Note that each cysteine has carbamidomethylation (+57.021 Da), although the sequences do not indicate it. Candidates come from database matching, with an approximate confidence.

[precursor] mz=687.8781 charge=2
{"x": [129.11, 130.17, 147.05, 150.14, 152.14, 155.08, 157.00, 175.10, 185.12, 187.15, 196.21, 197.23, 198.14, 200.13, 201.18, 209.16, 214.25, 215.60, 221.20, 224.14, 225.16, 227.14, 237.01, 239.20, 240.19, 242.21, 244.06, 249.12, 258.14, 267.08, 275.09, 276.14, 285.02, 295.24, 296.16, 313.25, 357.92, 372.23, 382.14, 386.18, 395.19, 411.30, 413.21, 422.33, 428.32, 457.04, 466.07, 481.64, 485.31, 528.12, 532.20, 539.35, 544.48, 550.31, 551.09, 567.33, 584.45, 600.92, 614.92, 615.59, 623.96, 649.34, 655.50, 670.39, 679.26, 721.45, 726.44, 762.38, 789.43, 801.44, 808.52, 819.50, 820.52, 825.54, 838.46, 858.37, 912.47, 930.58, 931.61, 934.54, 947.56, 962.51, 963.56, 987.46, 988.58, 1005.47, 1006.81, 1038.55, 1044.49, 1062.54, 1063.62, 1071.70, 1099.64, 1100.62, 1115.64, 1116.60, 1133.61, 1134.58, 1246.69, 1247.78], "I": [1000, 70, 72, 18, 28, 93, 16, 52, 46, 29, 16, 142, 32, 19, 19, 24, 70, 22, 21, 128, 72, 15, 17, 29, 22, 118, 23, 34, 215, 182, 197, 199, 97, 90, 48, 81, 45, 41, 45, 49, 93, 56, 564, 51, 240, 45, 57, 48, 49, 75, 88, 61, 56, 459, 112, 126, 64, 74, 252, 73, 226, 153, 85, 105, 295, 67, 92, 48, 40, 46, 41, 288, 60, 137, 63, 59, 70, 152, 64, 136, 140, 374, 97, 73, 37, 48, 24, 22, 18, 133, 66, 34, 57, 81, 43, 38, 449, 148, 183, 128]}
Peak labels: y1-H2O 129.11, y1 147.05, a2 214.25, b2-H2O 224.14, b2 242.21, y2-H2O 258.14, y2 276.14, b3-H2O 295.24, b3 313.25, y3-H2O 395.19, b4-NH3 411.30, y3 413.21, b4 428.32, y4-H2O or y9^2+ 532.20, b5-NH3 539.35, y4 550.31, y10^2+ 567.33, b11^2+ or y11-H2O^2+ 614.92, y11^2+ 623.96, y5 649.34, b7 726.44, y6 762.38, y7-H2O 801.44, b8-NH3 808.52, y7 819.50, y7 isotope 820.52, b8 825.54, y8-NH3 930.58, y8-NH3 isotope 931.61, a9 934.54, y8 947.56, b9 962.51, b9 isotope 963.56, y9-H2O 1044.49, y9 1062.54, y9 isotope 1063.62, b10 1099.64, y10-H2O 1115.64, y10 1133.61, y10 isotope 1134.58, y11 1246.69, y11 isotope 1247.78
ID: KLADQGLVHHEK, probability 99%
Modifications: none; Chemical formula: C60H99N19O18; Precursor error: +0.1 ppm; Bonds covered: 11 of 11; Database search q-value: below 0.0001; Protein match: Manganese transport regulator (sirR, I7G0F8); Location: 54-65; Residues the ladder does not order: none

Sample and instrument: The sample was sourced from Mycolicibacterium smegmatis. Sample details: material: whole cells; medium: Middlebrook 7H9; time: mid-exponential phase (OD600 0.8); genotype: wild type. Protease used: trypsin. Recorded on Orbitrap Fusion. Fragment masses are of low resolution, good to about 0.5 m/z.